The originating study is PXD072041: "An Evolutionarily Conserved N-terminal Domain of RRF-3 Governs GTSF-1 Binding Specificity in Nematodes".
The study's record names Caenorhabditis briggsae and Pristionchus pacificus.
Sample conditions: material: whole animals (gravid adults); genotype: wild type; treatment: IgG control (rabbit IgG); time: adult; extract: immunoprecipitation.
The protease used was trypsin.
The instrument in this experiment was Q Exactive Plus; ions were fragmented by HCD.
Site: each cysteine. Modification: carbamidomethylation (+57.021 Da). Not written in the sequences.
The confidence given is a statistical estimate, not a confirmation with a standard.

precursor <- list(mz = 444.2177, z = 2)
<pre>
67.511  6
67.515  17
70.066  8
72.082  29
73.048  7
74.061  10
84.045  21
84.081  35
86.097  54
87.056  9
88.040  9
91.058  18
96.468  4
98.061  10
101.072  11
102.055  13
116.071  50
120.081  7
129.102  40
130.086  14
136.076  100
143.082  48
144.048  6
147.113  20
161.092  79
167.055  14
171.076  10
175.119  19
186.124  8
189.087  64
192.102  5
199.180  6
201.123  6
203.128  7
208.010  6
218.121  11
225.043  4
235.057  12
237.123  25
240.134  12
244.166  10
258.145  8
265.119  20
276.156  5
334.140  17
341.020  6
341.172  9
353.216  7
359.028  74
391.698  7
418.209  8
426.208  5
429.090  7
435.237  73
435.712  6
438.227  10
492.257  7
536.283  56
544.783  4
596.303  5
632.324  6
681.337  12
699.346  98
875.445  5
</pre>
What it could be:
- STYTPYR, probability 98%
Modified residues: none; Formula: C40H58N10O13; Precursor mass error: +2.7 ppm; Share of listed intensity explained: 47%; Protein match: Uncharacterized protein (WBGene00097049, A0A2A6BDL6); Protein positions: 173-179; Organism: Pristionchus pacificus
Peak annotations:
70.066 imm P
74.061 imm T
136.076 imm Y
161.092 a2
171.076 b2-H2O
175.119 y1
189.087 b2
237.123 int(TY-CO)
265.119 int(TY)
334.140 b3-H2O
341.172 y5-H2O++
391.698 y6-H2O++
418.209 y3-NH3
435.237 y3
536.283 y4
681.337 y5-H2O
699.346 y5